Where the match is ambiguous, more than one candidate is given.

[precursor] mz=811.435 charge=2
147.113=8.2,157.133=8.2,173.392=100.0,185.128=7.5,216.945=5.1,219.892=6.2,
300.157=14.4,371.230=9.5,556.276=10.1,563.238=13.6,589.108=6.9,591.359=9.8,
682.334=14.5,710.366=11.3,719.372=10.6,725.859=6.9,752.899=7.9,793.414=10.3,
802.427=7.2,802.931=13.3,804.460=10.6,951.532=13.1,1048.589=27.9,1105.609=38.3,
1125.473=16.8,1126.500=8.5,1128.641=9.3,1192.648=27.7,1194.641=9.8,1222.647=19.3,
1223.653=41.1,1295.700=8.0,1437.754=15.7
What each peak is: {"147.113": "y1", "591.359": "y5", "804.460": "y7", "951.532": "y8", "1048.589": "y9", "1105.609": "y10", "1192.648": "y11", "1437.754": "y14", "719.372": "y14++", "185.128": "b2", "1128.641": "y11-CH4SO", "710.366": "y14-H2O++", "556.276": "b7-H2O", "157.133": "a2", "802.427": "parent-H2O++", "802.931": "parent-NH3++"}
Proposed sequence: LASGTSGPFNVAM(+15.99)LIK
Posterior probability: 99%
Alternative assignments: nothing close
Mods: oxidation on M13; Chemical formula: C72H120N18O22S; Explained intensity: 43%; Cleavages seen: 8 of 15; Neutral mass: 1620.855 Da

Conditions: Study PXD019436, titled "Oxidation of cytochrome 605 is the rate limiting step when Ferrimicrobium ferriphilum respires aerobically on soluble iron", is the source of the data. The sample comes from Ferrimicrobium acidiphilum DSM 19497. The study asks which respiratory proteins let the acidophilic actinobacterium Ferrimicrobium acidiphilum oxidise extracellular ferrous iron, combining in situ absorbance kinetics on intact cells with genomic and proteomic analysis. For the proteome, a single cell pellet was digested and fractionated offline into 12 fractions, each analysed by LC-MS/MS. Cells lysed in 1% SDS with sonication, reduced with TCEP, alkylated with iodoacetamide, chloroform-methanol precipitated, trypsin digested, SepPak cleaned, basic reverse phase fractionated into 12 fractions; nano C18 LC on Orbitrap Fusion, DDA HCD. Digestion protease: trypsin. Instrument = Orbitrap Fusion; fragmentation = HCD.